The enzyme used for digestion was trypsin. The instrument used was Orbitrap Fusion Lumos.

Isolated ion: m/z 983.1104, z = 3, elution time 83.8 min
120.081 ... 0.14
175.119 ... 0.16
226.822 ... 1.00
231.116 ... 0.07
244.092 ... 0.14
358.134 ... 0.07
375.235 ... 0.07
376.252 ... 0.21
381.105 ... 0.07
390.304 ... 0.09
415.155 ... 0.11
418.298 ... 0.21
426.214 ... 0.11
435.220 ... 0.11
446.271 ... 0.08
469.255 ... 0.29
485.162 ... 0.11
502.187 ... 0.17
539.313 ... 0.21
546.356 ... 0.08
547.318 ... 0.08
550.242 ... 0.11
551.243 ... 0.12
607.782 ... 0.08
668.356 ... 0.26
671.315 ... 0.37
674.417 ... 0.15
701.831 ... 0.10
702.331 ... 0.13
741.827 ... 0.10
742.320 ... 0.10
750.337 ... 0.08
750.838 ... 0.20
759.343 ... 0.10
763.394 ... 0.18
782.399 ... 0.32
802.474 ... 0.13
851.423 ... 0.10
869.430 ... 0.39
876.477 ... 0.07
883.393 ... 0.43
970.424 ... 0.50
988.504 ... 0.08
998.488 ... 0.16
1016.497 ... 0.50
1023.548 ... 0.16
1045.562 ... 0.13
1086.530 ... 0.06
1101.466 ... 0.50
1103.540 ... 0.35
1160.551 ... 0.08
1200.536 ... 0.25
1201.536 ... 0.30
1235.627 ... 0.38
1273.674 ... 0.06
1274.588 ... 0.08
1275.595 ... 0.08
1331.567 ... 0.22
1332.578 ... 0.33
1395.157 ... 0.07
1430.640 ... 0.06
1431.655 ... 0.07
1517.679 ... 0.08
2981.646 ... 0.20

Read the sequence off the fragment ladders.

Converting the precursor at m/z 983.1104 (3+) to neutral mass gives 2946.309 Da.

Starting from water plus a proton (19.018), the y series reads from the C-terminus:
y1 175.119: +156.101 = R
y3 469.255: +294.136 = perhaps F + F
y5 671.315: +202.060 = a mass that would fit A + M, or C + V, or D + S
y7 883.393: +212.078 = a mass that would fit D + P
y8 970.424: +87.031 = S
y9 1101.466: +131.042 = M
y10 1200.536: +99.070 = V
y11 1331.567: +131.031 = M
y12 1430.640: +99.073 = V
MH+ exceeds the last y ion by 1516.68, corresponding to an open gap

For the b series, read from the N-terminus and start from a proton (1.007):
b1 376.252: +375.245 = A with the terminal +304.21
b2 539.313: +163.061 = Y
b3 668.356: +129.043 = E
b4 782.399: +114.043 = N
b5 869.430: +87.031 = S
b6 1016.497: +147.067 = F
b7 1103.540: +87.043 = S
b8 1160.551: +57.011 = G
b9 1274.588: +114.037 = N
b11 1517.679: +243.091 = a mass that would fit D + Q, or E + N, or G + W

The steps fix (tmtpro)-AYENSFSGN[gap 243.091]VMVMS[gap 212.078][gap 202.060][gap 294.136]R, where a mass stands for residues that they leave open.

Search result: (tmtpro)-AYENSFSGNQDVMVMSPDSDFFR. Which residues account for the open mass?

The gap of 243.091 is QD, calculated 243.086.
The gap of 212.078 is PD, calculated 212.080.
The gap of 202.060 is SD, calculated 202.059.
The gap of 294.136 is FF, calculated 294.137.
Its calculated mass is 2946.312 Da, and the precursor gives 2946.309.

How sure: 99%
Annotation: 1101.466 = y9, 970.424 = y8, 1016.497 = b6, 883.393 = y7, 869.430 = b5, 671.315 = y5, 1103.540 = b7, 1332.578 = y11 13C, 782.399 = b4, 1201.536 = y10 13C, 469.255 = y3, 668.356 = b3, 1200.536 = y10, 1331.567 = y11, 376.252 = b1, 539.313 = b2, 175.119 = y1, 998.488 = b6-H2O, 120.081 = immonium F, 244.092 = int(EN), 415.155 = int(GNQD), 851.423 = b5-H2O, 1275.595 = b9 13C, 1274.588 = b9, 1160.551 = b8, 1517.679 = b11, 988.504 = a6, 1431.655 = y12 13C, 358.134 = int(NQD), 231.116 = int(VM), 1430.640 = y12